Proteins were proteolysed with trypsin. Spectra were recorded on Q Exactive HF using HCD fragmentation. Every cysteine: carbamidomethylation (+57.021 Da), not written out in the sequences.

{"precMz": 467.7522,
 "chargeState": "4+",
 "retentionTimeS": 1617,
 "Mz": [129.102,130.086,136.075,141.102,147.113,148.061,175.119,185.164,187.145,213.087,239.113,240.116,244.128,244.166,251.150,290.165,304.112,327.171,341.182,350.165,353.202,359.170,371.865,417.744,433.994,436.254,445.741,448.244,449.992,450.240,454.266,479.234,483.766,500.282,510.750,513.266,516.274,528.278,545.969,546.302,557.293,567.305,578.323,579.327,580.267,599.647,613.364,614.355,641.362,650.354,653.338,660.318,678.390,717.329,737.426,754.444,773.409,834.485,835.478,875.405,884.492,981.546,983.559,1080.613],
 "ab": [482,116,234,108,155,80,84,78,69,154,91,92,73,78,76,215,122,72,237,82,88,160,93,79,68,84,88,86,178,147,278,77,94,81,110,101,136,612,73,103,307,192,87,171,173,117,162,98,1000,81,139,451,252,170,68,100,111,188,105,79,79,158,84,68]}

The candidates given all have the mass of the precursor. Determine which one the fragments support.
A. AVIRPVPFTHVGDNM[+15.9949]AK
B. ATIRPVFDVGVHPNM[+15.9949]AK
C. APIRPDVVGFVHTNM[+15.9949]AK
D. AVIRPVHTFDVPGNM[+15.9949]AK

The answer is C, APIRPDVVGFVHTNM[+15.9949]AK.

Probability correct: 99%
Peaks accounted for: 129.10 [y1-H2O], 130.09 [y1-NH3], 141.10 [a2], 147.11 [y1], 240.12 [y4++], 327.17 [y6-CH4SO++], 350.17 [y6-H2O++], 359.17 [y6++], 449.99 [y16++++], 450.24 [y16++++ isotope], 479.23 [y4], 510.75 [y9++], 516.27 [y5-CH4SO], 567.31 [y15+++], 580.27 [y5], 599.65 [y16+++], 650.35 [b6], 653.34 [y6-CH4SO], 717.33 [y6]